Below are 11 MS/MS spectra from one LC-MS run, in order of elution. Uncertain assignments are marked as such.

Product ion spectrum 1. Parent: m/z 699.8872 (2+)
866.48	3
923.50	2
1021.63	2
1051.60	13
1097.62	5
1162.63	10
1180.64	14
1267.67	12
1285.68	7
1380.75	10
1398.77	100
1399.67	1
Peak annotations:
1285.68: y12
866.48: b8
923.50: b9 +G
1051.60: b10 +K
1180.64: b11 +E
1267.67: b12 +S
1162.63: b11-H2O
1398.77: precursor
Sequences that fit:
1. LPRKGGEQGKESL | 99%
PTMs: none; Protein match: Centrosomal protein of 68 kDa (CEP68, Q76N32)

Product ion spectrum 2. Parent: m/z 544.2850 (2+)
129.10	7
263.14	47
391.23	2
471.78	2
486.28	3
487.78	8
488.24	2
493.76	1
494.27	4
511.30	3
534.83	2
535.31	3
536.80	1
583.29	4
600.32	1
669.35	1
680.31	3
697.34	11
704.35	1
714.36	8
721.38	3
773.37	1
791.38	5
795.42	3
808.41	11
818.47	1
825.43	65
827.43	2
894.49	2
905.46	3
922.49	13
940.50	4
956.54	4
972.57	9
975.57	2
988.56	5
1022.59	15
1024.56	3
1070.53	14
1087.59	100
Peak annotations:
263.14: y2 +PF
391.23: y3 +K
583.29: b5
697.34: b6 +N
825.43: b7 +K
922.49: b8 +P
680.31: b6-NH3
808.41: b7-NH3
905.46: b8-NH3
669.35: a6
894.49: a8
Sequences that fit:
1. SPRNQNKPF | 99%
PTMs: none; Protein match: Transcriptional adapter 3 (TADA3, O75528)

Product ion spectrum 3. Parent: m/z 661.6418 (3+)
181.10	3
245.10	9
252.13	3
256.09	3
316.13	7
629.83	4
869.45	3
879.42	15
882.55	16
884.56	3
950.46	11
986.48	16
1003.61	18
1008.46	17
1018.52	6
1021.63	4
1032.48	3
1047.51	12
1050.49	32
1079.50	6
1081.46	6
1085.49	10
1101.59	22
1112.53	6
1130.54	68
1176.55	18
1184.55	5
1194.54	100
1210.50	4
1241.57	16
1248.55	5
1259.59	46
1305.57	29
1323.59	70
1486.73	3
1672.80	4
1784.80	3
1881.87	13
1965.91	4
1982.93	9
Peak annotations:
1784.80: y14
1881.87: y15 +P
1672.80: b14
181.10: b2-H2O
Sequences that fit:
1. TPEERHLNKMQNHGYE | 60%
2. PHSQVSYSQAGPNGPPVSSS | 5%
More than one sequence is compatible with the scan.

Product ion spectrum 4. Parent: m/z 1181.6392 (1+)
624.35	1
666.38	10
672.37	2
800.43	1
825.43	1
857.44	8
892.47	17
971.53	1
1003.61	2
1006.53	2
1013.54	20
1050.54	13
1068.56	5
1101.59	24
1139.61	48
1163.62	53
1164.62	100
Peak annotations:
672.37: y6
800.43: y7 +Q
857.44: y8 +G
1013.54: y9 +R
666.38: b6
892.47: b8 +PE
1050.54: b10 +SA
1163.62: precursor-H2O
1164.62: precursor-NH3
Sequences that fit:
1. APRGQRPESAL | 99%
PTMs: none; Protein match: Proteasome subunit beta type-8 (PSMB8, P28062)

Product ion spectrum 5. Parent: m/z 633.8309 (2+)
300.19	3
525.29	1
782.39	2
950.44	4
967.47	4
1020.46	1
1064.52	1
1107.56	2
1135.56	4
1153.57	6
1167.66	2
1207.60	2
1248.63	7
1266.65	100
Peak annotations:
300.19: y3 +PAL
525.29: b4
782.39: b7 +GAE
967.47: b9 +GQ
1064.52: b10 +P
1135.56: b11 +A
950.44: b9-NH3
1107.56: a11
1266.65: precursor
Sequences that fit:
1. RPRDGAEGQPAL | 90%
PTMs: none; Protein match: Zinc finger and BTB domain-containing protein 17 (ZBTB17, Q13105)

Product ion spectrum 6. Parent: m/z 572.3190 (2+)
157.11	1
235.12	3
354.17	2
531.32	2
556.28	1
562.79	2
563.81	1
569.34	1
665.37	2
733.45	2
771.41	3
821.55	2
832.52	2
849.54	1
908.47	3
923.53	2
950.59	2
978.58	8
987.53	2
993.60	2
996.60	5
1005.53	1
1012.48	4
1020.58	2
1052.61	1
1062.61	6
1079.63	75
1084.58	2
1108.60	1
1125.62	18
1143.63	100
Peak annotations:
987.53: y9
849.54: b8
978.58: b9 +E
923.53: y9-CH4SO
733.45: b7-NH3
832.52: b8-NH3
821.55: a8
950.59: a9
563.81: precursor-NH3(2+)
1143.63: precursor
Sequences that fit:
1. RPGRALVVEM[+15.9949] | 90%
PTMs: oxidation on M10; Protein match: RNA-binding protein 14 (RBM14, Q96PK6)

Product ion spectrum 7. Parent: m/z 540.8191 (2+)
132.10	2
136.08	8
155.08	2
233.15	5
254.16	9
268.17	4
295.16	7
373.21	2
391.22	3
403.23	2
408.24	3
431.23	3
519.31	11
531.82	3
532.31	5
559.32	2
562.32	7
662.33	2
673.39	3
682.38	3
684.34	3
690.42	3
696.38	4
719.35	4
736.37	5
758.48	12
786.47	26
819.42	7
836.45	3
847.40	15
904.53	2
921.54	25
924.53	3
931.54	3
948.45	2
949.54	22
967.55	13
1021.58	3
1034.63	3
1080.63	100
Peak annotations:
132.10: y1 +L
295.16: y2 +Y
408.24: y3 +L
562.32: y5 +PG
690.42: y6 +K
924.53: y8 +PH
254.16: b2 +RP
391.22: b3 +H
519.31: b4 +K
673.39: b6 +PG
786.47: b7 +L
949.54: b8 +Y
373.21: b3-H2O
758.48: a7
921.54: a8
531.82: precursor-H2O(2+)
1080.63: precursor
268.17: PGL internal
431.23: PGLY internal
136.08: imm Y
Sequences that fit:
1. RPHKPGLYL | 99%
PTMs: none; Protein match: Glycoprotein endo-alpha-1,2-mannosidase (MANEA, Q5SRI9)

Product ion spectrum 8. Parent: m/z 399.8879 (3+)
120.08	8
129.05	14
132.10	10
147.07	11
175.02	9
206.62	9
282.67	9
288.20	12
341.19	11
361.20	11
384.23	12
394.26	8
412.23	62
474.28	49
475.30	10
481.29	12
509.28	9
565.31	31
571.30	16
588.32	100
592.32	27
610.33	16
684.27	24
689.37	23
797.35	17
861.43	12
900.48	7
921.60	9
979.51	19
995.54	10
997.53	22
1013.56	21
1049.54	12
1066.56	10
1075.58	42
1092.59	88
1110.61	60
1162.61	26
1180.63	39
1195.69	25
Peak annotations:
132.10: y1 +L
288.20: y2 +R
474.28: y3 +W
588.32: y4 +N
689.37: y5 +T
1013.56: y8 +RAP
1110.61: y9 +P
341.19: b3 +SPR
412.23: b4 +A
206.62: b4(2+)
509.28: b5 +P
610.33: b6 +T
1066.56: b9 +NWR
571.30: y4-NH3
995.54: y8-H2O
592.32: b6-H2O
384.23: a4
481.29: a5
Sequences that fit:
1. SPRAPTNWRL | 99%
PTMs: none; Protein match: Mitogen-activated protein kinase kinase kinase 2 (MAP3K2, Q9Y2U5)

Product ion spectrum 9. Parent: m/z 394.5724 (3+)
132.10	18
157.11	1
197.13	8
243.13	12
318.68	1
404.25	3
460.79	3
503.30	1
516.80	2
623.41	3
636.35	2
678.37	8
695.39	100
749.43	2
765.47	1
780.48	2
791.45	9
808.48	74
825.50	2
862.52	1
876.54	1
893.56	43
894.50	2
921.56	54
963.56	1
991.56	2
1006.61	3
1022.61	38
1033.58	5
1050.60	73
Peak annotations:
132.10: y1 +I
695.39: b6
808.48: b7 +L
921.56: b8 +I
1050.60: b9 +E
243.13: y2-H2O
678.37: b6-NH3
791.45: b7-NH3
1033.58: b9-NH3
516.80: b9-H2O(2+)
780.48: a7
893.56: a8
1022.61: a9
Sequences that fit:
1. RPRLGDLIEI | 90%
PTMs: none; Protein match: Phospholipase A and acyltransferase 2 (PLAAT2, Q9NWW9)

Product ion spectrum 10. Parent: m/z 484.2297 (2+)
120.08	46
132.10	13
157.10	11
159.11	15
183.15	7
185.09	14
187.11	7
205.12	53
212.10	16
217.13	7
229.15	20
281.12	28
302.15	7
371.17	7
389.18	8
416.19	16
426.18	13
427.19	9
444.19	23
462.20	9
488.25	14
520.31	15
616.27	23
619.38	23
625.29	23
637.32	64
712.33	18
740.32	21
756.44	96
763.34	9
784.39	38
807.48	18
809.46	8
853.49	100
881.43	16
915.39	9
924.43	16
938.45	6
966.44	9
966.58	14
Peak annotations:
205.12: y2 +SV
212.10: b2 +NP
462.20: b4 +SY
616.27: b6 +PG
763.34: b7 +F
187.11: y2-H2O
488.25: y5-H2O
281.12: b3-H2O
444.19: b4-H2O
302.15: PGF internal
389.18: PGFS internal
120.08: imm F
Sequences that fit:
1. NPSYPGFSV | 98%
PTMs: none; Protein match: Proline and serine-rich protein 1 (PROSER1, Q86XN7)

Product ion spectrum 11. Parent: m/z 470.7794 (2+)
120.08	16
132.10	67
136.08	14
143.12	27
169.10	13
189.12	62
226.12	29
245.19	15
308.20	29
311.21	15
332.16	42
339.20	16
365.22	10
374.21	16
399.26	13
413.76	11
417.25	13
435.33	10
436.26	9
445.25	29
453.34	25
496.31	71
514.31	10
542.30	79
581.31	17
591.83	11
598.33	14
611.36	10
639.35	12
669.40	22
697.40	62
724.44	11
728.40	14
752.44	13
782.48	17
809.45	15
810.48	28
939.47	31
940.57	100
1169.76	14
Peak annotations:
132.10: y1 +L
189.12: y2 +G
399.26: y4 +PL
496.31: y5 +P
169.10: b2 +AP
332.16: b3 +Y
445.25: b4 +I
542.30: b5 +P
639.35: b6 +P
752.44: b7 +L
809.45: b8 +G
417.25: a4
514.31: a5
611.36: a6
724.44: a7
308.20: IPP internal
365.22: PPLG internal
374.21: PYI internal
136.08: imm Y
Sequences that fit:
1. APYIPPLGL | 99%
PTMs: none; Protein match: Uncharacterized protein C15orf39 (C15orf39, Q6ZRI6)

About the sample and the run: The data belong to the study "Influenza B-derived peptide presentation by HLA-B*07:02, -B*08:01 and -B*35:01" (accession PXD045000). The sample under study is from Homo sapiens. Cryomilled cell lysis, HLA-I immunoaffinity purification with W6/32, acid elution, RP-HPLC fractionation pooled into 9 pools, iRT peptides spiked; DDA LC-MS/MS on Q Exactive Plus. Sample details: strain: C1R.B*07:02; material: B-lymphoblastoid cells; genotype: transfected with HLA-B*07:02; treatment: uninfected; extract: HLA class I peptides immunopurified with W6/32 antibody; fraction: pool 8. The samples were not digested with a protease.